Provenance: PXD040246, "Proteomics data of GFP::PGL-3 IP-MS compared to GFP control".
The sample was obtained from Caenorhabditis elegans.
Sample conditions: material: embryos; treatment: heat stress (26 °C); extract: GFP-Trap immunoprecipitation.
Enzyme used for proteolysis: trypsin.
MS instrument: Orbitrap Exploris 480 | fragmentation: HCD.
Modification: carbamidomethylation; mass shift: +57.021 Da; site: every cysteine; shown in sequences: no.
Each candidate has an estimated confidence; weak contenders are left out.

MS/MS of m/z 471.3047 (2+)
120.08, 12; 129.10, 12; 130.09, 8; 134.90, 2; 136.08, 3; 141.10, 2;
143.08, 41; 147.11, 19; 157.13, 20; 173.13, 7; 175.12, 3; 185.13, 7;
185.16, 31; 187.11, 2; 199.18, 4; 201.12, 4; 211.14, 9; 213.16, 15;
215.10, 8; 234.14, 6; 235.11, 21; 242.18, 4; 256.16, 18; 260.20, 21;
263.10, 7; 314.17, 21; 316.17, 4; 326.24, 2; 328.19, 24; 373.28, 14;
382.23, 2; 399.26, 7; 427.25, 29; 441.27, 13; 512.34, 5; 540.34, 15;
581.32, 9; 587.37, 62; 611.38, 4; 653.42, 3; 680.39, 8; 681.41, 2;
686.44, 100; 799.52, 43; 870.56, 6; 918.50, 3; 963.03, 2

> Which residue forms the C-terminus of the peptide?
Lysine (K)

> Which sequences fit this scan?
AAIVDVLIK
P(correct): 0.99
Alternative assignments: none close

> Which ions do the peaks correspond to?
686.44 = y6; 587.37 = y5; 799.52 = y7; 143.08 = b2; 185.16 = int. IV-28; 427.25 = int. IVDV; 328.19 = int. IVD; 260.20 = y2; 314.17 = int. VDV; 157.13 = int. AI-28; 147.11 = y1; 256.16 = b3; 213.16 = int. IV; 373.28 = y3; 441.27 = int. DVLI; 129.10 = y1-18; 130.09 = y1-17; 215.10 = int. VD; 185.13 = int. AI; 870.56 = y8; 242.18 = y2-18; 187.11 = int. VD-28; 326.24 = int. VLI